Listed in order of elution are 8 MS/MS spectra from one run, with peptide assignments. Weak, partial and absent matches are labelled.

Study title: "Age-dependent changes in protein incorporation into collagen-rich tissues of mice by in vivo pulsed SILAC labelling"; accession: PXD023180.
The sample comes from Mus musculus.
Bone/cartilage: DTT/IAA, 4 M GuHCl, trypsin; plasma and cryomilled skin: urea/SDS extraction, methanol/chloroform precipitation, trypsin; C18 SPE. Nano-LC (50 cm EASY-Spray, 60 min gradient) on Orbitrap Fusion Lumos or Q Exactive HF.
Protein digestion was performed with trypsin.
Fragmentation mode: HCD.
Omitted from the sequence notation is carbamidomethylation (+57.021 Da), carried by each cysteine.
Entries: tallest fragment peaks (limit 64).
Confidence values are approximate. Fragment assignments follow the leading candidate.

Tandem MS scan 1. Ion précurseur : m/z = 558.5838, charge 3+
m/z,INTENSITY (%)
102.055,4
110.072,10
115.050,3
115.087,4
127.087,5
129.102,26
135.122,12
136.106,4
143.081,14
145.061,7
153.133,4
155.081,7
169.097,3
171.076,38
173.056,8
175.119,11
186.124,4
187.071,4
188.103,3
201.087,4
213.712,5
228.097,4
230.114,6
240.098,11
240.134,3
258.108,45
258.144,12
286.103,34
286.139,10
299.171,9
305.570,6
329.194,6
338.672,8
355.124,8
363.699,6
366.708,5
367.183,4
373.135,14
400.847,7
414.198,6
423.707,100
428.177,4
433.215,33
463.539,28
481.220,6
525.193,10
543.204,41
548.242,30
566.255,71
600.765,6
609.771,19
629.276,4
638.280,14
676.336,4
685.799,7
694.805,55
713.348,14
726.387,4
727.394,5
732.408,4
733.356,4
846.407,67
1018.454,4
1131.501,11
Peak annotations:
ion	m/z
y1	175.119
y5	433.215
y6	548.242
y7	676.336
y7^2+	338.672
y8	733.356
y8^2+	367.183
y9	846.407
y9^2+	423.707
y10^2+	481.220
y11	1018.454
y12	1131.501
y12^2+	566.255
y13^2+	609.771
y14^2+	638.280
y15^2+	694.805
y15^3+	463.539
b2	173.056
b3	286.139
y13-H2O^2+	600.765
y14-H2O^2+	629.276
y15-H2O^2+	685.799
a2	145.061
a3	258.144
int. GG	115.050
int. P[Oxidation]G-CO	143.081
int. P[Oxidation]G	171.076
int. GK	186.124
int. SP[Oxidation]	201.087
int. P[Oxidation]GS-H2O	240.098
int. P[Oxidation]GS	258.108
int. P[Oxidation]GD	286.103
int. P[Oxidation]GK	299.171
int. SP[Oxidation]GD	373.135
int. DP[Oxidation]GK	414.198
int. P[Oxidation]GSP[Oxidation]G	428.177
int. P[Oxidation]GSP[Oxidation]GD	543.204
Possible identities:
1. DGIP[Oxidation]GSP[Oxidation]GDP[Oxidation]GKDGGSGR (0.75)
Measured neutral mass: 1672.730 Da

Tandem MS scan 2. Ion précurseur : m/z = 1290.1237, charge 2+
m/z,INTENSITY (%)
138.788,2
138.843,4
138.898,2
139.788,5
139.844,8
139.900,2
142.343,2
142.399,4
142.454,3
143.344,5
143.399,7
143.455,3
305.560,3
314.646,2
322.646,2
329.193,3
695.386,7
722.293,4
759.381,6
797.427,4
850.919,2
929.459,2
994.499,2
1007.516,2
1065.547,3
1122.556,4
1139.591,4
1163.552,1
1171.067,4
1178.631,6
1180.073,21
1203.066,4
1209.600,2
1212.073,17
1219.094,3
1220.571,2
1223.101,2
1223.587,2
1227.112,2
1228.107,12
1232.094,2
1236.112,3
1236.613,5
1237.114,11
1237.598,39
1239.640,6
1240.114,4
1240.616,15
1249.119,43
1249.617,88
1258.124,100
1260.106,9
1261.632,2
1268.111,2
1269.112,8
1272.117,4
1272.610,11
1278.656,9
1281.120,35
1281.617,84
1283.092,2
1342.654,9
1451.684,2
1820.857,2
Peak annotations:
ion	m/z
y3	329.193
y7	759.381
y13	1342.654
b9	797.427
b12	1065.547
b13	1122.556
b14	1237.598
b20	1820.857
b26^2+	1203.066
y7-CH4SO	695.386
y10-CH4SO	994.499
y13-CH4SO	1278.656
b14-NH3	1220.571
a14	1209.600
prec-CH4SO^2+	1258.124
prec-H2O^2+	1281.120
prec-NH3^2+	1281.617
Possible identities:
1. GSTGPAGIRGPNGDAGRP[Oxidation]GEP[Oxidation]GLM[Oxidation]GPR (0.35)
Measured neutral mass: 2578.233 Da

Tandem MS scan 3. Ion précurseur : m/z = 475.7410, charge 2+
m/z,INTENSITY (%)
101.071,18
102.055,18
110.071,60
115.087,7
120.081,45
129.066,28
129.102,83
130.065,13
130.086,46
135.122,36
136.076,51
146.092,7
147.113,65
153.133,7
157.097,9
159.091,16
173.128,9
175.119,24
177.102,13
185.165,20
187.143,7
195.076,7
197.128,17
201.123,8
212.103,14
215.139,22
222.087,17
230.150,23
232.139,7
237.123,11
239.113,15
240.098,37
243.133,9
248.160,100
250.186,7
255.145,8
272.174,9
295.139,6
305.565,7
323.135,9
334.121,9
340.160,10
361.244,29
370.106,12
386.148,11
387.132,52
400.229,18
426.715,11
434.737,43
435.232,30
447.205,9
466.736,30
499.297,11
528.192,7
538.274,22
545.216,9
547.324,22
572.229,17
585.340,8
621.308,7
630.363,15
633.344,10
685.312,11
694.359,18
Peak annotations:
ion	m/z
y1	147.113
y2	248.160
y3	361.244
y4	547.324
y5	694.359
y1-H2O	129.102
y1-NH3	130.086
y2-H2O	230.150
y5-CH4SO	630.363
b2-H2O	239.113
b2-NH3	240.098
b3-CH4SO	340.160
b3-H2O	386.148
b3-NH3	387.132
b4-H2O	572.229
b5-H2O	685.312
a1	101.071
prec-H2O^2+	466.736
int. M[Oxidation]WI	447.205
immonium W	159.091
Possible identities:
1. QQM[Oxidation]WITK (0.99)
PTMs: oxidation on M3
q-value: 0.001
Measured neutral mass: 949.467 Da

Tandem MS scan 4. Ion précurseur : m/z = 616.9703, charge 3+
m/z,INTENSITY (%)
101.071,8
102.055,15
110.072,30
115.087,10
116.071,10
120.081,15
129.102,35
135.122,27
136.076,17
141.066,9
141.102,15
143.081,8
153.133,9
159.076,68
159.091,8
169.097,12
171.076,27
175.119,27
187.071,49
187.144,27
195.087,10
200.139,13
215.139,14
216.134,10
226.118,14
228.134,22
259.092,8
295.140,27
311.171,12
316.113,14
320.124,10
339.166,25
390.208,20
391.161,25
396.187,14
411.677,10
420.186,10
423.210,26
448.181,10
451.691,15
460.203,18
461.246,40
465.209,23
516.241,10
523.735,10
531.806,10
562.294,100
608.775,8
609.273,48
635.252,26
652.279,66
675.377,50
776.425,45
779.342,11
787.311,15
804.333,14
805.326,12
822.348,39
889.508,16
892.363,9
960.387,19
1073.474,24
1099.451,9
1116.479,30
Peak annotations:
ion	m/z
y1	175.119
y3	390.208
y4	461.246
y5	562.294
y6	675.377
y7	776.425
y8	889.508
b2	187.071
b3	316.113
b9	960.387
b10	1073.474
a2	159.076
immonium Q	101.071
immonium E	102.055
Possible identities:
1. DAEESKGN[Deamidated]QLTLTASQR (0.75)
2. DAEESKGNQ[Deamidated]LTLTASQR (0.15)
The doubt is over which residue is modified.
Measured neutral mass: 1847.889 Da

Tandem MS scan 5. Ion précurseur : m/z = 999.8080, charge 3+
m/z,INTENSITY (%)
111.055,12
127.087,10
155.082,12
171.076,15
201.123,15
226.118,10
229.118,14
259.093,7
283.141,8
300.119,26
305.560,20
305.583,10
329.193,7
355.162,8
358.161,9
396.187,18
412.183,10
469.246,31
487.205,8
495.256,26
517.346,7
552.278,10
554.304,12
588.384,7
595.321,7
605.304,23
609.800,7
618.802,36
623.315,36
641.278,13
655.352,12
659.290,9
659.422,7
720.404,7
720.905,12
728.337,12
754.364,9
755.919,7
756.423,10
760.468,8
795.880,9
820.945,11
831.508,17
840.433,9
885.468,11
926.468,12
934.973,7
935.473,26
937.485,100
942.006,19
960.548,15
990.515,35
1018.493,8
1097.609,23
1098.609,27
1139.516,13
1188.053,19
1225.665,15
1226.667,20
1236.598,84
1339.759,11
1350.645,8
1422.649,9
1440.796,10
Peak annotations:
ion	m/z
y3	329.193
y6	554.304
y7	655.352
y9	840.433
y10	937.485
y10^2+	469.246
y13	1236.598
y13^2+	618.802
y15	1422.649
y17^2+	795.880
y25^2+	1188.053
b2	155.082
b5	396.187
b6	495.256
b7	552.278
b8	623.315
b12	1018.493
b15	1350.645
y13-H2O^2+	609.800
b8-H2O	605.304
a2	127.087
a8	595.321
int. P[Oxidation]G	171.076
int. PQ	226.118
int. GPQ	283.141
int. GEP[Oxidation]	300.119
int. PAGE	355.162
int. EPGQ	412.183
Possible identities:
1. GPP[Oxidation]GAVGAP[Oxidation]GPQGFQGPAGEP[Oxidation]GEPGQTGPAGPR (0.60)
2. GPP[Oxidation]GAVGAPGP[Oxidation]QGFQGPAGEP[Oxidation]GEPGQTGPAGPR (0.10)
The doubt is over which residue is modified.
Measured neutral mass: 2996.402 Da

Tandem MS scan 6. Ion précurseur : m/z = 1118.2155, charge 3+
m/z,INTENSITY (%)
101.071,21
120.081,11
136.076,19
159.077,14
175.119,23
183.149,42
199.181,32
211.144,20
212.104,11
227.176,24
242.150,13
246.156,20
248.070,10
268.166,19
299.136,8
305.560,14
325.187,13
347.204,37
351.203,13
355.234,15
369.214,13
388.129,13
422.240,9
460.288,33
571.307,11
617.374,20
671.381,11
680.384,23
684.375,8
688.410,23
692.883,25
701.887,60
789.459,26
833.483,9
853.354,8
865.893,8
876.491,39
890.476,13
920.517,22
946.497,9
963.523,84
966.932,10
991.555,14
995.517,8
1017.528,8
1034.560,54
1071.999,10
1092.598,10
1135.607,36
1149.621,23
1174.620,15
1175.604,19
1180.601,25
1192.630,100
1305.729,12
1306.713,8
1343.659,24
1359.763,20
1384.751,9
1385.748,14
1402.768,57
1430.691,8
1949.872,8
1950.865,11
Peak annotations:
ion	m/z
y1	175.119
y2	246.156
y3	347.204
y4	460.288
b2	227.176
b3	355.234
b5	571.307
b9	995.517
b11	1180.601
b12	1343.659
b13	1430.691
b18	1949.872
y12-NH3	1174.620
y14-NH3	1384.751
y14-NH3^2+	692.883
b8-H2O	890.476
b16-H2O^2+	865.893
b18-NH3^2+	966.932
b20-NH3^2+	1071.999
a2	199.181
int. PLG	268.166
int. SNP	299.136
int. NPL	325.187
int. PLGT	369.214
immonium Q	101.071
immonium Y	136.076
y14-NH3 13C	1385.748
b18 13C	1950.865
Possible identities:
1. ILQTDLSHSGQYSCSASNPLGTASSTARLTAR selected as M+2 (0.65)
2. ILQTDLSHSGQYSCSASN[Deamidated]PLGTASSTARLTAR selected as M+1 (0.25)
The extra dalton could be deamidation or an isotope peak.
Measured neutral mass: 3351.625 Da (M+2 peak)

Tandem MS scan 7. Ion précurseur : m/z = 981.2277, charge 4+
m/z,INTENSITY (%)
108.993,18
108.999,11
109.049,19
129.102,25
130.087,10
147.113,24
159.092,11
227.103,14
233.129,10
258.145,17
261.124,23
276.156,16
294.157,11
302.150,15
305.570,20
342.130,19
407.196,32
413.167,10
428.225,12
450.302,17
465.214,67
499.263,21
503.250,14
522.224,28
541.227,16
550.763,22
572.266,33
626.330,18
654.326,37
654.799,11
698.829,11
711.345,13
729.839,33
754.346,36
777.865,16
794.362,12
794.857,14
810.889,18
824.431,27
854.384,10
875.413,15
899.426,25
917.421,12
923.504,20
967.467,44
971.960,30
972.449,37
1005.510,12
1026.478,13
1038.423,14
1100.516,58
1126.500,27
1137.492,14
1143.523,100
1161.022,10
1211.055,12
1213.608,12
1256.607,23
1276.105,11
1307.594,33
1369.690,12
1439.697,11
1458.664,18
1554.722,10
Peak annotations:
ion	m/z
y1	147.113
y4	428.225
y5	499.263
b8	854.384
b9	967.467
b12^2+	654.799
b14^2+	754.346
b15^2+	810.889
b16^2+	875.413
b24^2+	1276.105
y1-H2O	129.102
y1-NH3	130.087
b17-NH3^2+	917.421
b22-H2O^2+	1161.022
b23-NH3^2+	1211.055
int. GVH	294.157
int. PED	342.130
int. PEDA	413.167
int. PEDAQ	541.227
Possible identities:
1. AMKDGVHDIPEDAQLETAENSSVIIIPECTRAHSGK selected as M+3 (0.70)
2. AMKDGVHDIPEDAQLETAEN[Deamidated]SSVIIIPECTRAHSGK selected as M+2 (0.15)
The extra dalton could be deamidation or an isotope peak.
Measured neutral mass: 3920.882 Da (M+3 peak)

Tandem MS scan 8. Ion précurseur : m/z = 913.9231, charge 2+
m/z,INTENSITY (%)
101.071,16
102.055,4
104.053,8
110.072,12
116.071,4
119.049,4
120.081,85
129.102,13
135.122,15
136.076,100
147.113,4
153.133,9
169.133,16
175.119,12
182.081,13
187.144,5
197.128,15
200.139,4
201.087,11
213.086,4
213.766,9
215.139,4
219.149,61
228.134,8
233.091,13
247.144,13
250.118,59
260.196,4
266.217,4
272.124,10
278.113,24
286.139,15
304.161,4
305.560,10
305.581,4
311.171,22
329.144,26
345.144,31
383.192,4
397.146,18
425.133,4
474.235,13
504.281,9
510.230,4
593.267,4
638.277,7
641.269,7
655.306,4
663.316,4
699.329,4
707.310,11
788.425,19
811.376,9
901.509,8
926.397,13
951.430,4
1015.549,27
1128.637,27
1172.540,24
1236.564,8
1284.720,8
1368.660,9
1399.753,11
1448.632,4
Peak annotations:
ion	m/z
y1	182.081
y2	345.144
y5	655.306
b2	247.144
b6	663.316
b11	1172.540
b13	1368.660
y5-NH3	638.277
a2	219.149
int. VDG	272.124
int. DGL	286.139
int. PVN	311.171
int. HSGD	397.146
int. PVNY	474.235
immonium M	104.053
immonium H	110.072
immonium F	120.081
immonium Y	136.076
Possible identities:
1. FVDGLMIHSGDPVNYY (0.65)
Measured neutral mass: 1825.832 Da